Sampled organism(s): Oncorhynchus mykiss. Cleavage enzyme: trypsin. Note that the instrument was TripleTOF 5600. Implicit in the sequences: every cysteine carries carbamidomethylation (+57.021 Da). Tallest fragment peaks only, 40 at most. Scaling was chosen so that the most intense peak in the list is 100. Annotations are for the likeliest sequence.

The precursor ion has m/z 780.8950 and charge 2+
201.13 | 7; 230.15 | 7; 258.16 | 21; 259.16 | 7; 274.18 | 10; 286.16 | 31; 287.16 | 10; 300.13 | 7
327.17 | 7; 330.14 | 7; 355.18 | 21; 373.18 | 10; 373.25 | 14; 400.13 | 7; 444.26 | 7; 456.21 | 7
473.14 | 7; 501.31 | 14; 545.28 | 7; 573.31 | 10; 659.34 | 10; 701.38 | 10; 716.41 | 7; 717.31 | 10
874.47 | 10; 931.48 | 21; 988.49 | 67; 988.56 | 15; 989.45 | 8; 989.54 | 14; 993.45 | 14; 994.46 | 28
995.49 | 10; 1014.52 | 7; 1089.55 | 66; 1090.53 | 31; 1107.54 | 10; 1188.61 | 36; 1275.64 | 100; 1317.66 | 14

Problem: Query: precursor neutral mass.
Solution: Neutral mass = 2 × (m/z − 1.00728) = 1559.775 Da.

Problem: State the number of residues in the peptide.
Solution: Peptide length = 14 residues.

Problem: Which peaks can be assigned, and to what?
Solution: 274.18 -> y2, 373.25 -> y3, 501.31 -> y4, 874.47 -> y7, 931.48 -> y8, 988.49 -> y9, 1089.55 -> y10, 545.28 -> y10++, 1188.61 -> y11, 1275.64 -> y12, 286.16 -> b2, 373.18 -> b3, 573.31 -> b5, 355.18 -> b3-H2O, 258.16 -> a2, 330.14 -> internal TGGN

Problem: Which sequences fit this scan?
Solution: VWSVTGGNCVQVVR (confidence 90%)

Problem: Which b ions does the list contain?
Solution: b2, b3 and b5.